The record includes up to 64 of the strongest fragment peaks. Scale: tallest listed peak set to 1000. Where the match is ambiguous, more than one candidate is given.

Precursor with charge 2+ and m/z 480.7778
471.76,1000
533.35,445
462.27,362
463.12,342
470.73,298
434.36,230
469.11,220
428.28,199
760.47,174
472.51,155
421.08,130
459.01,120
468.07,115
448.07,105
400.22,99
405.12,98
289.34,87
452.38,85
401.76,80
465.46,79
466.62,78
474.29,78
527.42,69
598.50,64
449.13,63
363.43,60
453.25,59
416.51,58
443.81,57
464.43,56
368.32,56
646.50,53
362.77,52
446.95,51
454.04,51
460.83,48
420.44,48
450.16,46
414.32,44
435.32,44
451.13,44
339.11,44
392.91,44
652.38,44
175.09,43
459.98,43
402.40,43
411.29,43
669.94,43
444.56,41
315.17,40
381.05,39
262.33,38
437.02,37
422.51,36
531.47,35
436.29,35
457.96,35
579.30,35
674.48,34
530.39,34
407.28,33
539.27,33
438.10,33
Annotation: 175.09 y1; 262.33 y2; 434.36 y4; 533.35 y5; 646.50 y6; 760.47 y7; 315.17 b3; 428.28 b4; 527.42 b5; 598.50 b6; 411.29 b4-17; 471.76 prec-18^2; 435.32 y4 M+1
First choice: ISNIVATSR
Certainty: 99%
Modifications: none | Elemental formula: C40H73N13O14 | Explained intensity: 38% | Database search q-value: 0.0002 | Observed mass: 959.541 Da

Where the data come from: Organisms in this study: Bathymodiolus thermophilus and Bathymodiolus azoricus. The sample: material: gill tissue. The digesting enzyme was trypsin. Expect fragment mass errors of up to 0.5 m/z.